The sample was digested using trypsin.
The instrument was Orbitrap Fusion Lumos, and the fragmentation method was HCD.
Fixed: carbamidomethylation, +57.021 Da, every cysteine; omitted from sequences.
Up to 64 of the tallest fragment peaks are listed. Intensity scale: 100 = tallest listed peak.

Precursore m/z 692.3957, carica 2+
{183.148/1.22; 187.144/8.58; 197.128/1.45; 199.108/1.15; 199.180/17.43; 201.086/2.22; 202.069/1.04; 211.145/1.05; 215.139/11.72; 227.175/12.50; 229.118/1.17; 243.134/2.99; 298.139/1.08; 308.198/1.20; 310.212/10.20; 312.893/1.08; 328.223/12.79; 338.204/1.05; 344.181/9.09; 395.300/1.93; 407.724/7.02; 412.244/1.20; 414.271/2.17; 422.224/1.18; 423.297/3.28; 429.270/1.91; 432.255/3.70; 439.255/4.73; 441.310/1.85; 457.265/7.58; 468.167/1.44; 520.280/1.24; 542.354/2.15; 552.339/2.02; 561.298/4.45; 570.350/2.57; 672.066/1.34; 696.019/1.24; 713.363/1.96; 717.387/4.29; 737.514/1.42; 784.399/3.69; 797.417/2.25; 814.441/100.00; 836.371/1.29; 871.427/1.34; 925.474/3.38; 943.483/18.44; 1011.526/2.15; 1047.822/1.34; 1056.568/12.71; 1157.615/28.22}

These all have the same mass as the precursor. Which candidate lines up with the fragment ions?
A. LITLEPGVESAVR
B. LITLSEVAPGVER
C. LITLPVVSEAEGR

(A)

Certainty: 0.99
Peak assignments: 187.14 = internal-IT-CO, 197.13 = internal-IT-H2O, 199.18 = a2, 215.14 = internal-IT, 227.18 = b2, 229.12 = internal-VE, 243.13 = internal-LE, 310.21 = b3-H2O, 328.22 = b3, 344.18 = internal-TLE, 407.72 = y8 2+, 423.30 = b4-H2O, 432.26 = y4, 441.31 = b4, 457.27 = internal-ITLE, 542.35 = a5, 552.34 = b5-H2O, 561.30 = y5, 570.35 = b5, 717.39 = y7, 797.42 = y8-NH3, 814.44 = y8, 925.47 = y9-H2O, 943.48 = y9, 1056.57 = y10, 1157.62 = y11